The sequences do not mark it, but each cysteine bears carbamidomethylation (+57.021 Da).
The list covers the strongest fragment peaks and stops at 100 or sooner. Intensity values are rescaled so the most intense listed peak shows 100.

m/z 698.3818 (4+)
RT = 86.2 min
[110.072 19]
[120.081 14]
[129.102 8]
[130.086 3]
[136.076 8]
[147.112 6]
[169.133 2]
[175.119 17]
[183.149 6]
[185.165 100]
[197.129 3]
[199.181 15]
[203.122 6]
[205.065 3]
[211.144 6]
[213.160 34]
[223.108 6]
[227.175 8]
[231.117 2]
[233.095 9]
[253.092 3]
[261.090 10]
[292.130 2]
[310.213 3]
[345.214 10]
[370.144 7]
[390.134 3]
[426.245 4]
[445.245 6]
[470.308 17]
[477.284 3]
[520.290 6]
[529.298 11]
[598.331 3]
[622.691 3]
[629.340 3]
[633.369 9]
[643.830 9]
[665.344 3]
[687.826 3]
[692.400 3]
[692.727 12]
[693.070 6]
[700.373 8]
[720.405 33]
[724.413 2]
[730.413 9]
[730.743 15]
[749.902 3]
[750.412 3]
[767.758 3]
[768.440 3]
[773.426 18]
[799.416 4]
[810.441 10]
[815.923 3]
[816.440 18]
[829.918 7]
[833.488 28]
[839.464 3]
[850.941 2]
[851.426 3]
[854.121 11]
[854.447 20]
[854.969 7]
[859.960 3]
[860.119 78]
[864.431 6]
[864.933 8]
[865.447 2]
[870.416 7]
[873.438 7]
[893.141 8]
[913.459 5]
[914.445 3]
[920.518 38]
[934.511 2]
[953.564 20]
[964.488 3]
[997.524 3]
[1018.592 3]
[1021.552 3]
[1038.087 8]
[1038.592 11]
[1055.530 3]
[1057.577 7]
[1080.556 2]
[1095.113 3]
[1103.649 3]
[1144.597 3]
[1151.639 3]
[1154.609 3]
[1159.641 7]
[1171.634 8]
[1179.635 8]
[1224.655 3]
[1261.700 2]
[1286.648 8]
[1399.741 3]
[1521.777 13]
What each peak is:
- immonium H, 110.072
- immonium Y, 136.076
- int PV-CO, 169.133
- y1, 175.119
- int PL-CO, 183.149
- a2, 185.165
- int PV, 197.129
- int VM-CO, 203.122
- int PL, 211.144
- b2, 213.160
- int VM, 231.117
- int ME-CO, 233.095
- int DH, 253.092
- int ME, 261.090
- int PLV, 310.213
- int MEE, 390.134
- y4, 470.308
- y9-H2O 2+, 520.290
- y9 2+, 529.298
- y5, 633.369
- y12 2+, 643.830
- y19 3+, 692.400
- y13 2+, 700.373
- y6, 720.405
- y20 3+, 730.413
- y20 3+ iso1, 730.743
- y14 2+, 749.902
- y21 3+, 773.426
- y22 3+, 816.440
- y7, 833.488
- y16 2+, 854.969
- y23 3+, 860.119
- y24 3+, 893.141
- y8, 920.518
- y19 2+, 1038.087
- y19 2+ iso1, 1038.592
- y9, 1057.577
- y20 2+, 1095.113
- y10-H2O, 1154.609
- y21 2+, 1159.641
- b10, 1179.635
- y12, 1286.648
- y13, 1399.741
Assignment: LVMEENPLRPLVLGGDHSISYPVVR
Confidence in the match: near certain
Mods: none
Elemental formula: C125H204N34O36S
Theoretical neutral mass: 2789.4898 Da
Precursor mass error: +3.0 ppm
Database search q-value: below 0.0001
Stretches of unproven order: P7-R9, G14-D16, P22-V24

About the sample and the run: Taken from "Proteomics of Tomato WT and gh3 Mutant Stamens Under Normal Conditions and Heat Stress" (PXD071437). Organism(s): Solanum lycopersicum. Sample details: strain: Micro-Tom; material: stamens from 10 mm floral buds. Protein digestion was performed with trypsin. The instrument was Q Exactive.